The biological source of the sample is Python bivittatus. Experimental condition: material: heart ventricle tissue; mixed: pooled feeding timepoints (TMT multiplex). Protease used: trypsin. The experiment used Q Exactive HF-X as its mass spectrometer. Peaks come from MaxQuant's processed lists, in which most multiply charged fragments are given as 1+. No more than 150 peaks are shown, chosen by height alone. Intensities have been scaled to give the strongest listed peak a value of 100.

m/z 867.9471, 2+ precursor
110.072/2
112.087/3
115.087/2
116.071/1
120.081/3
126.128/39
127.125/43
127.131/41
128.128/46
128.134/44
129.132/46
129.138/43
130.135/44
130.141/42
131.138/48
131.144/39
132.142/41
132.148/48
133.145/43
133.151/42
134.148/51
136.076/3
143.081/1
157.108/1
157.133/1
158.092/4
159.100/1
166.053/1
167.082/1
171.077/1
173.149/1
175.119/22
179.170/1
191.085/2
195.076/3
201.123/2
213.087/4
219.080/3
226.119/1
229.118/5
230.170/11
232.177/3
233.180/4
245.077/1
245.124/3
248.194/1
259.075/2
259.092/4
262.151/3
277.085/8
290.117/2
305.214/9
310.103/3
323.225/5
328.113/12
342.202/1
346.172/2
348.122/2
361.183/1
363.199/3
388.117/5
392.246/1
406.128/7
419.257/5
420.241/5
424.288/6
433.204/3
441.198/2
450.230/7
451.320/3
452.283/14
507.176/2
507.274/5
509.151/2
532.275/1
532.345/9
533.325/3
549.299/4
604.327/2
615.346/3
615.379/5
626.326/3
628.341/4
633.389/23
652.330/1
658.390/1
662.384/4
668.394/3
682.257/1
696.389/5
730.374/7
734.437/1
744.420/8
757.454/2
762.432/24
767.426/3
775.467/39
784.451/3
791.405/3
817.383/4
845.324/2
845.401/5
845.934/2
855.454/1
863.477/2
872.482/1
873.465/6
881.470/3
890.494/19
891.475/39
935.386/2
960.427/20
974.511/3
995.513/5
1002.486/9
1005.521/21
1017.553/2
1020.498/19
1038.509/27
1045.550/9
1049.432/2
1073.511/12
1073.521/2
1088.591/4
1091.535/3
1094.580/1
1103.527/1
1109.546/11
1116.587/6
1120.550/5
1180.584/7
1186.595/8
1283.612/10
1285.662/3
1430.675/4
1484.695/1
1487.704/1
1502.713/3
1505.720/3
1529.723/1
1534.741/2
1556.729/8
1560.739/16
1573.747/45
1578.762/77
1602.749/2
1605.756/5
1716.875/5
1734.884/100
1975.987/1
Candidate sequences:
* (tmtpro)-FYDDDLLVSTSR: 99%
Modified residues: a TMTpro tag on the N-terminus | Calculated monoisotopic mass: 1733.8797 Da | Mass error: -0.0 ppm | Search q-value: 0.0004 | Protein: Retinal rod rhodopsin-sensitive cGMP 3',5'-cyclic phosphodiesterase subunit delta (PDE6D, A0A9F2RA04) | Measured neutral mass: 1733.880 Da | Order taken from the database: none
Interpreted peaks: 112.087 immonium R-NH3, 120.081 immonium F, 126.128 reporter, 127.125 reporter, 127.131 reporter, 128.128 reporter, 128.134 reporter, 129.132 reporter, 129.138 reporter, 130.135 reporter, 130.141 reporter, 131.138 reporter, 131.144 reporter, 132.142 reporter, 132.148 reporter, 133.145 reporter, 133.151 reporter, 134.148 reporter, 136.076 immonium Y, 157.108 y1-H2O, 158.092 y1-NH3, 175.119 y1, 245.124 y2-NH3, 262.151 y2, 305.214 intact tag, 342.202 int DLL, 346.172 y3-NH3, 363.199 y3, 424.288 a1, 433.204 y4-NH3, 450.230 y4, 452.283 b1, 509.151 int YDDD, 532.275 y5-NH3, 549.299 y5, 615.346 b2, 662.384 y6, 730.374 b3, 757.454 y7-H2O, 775.467 y7, 845.401 b4, 872.482 y8-H2O, 873.465 y8-NH3, 890.494 y8, 960.427 b5, 1005.521 y9, 1073.511 b6, 1103.527 y10-NH3, 1120.550 y10, 1186.595 b7, 1283.612 y11, 1285.662 b8, 1734.884 p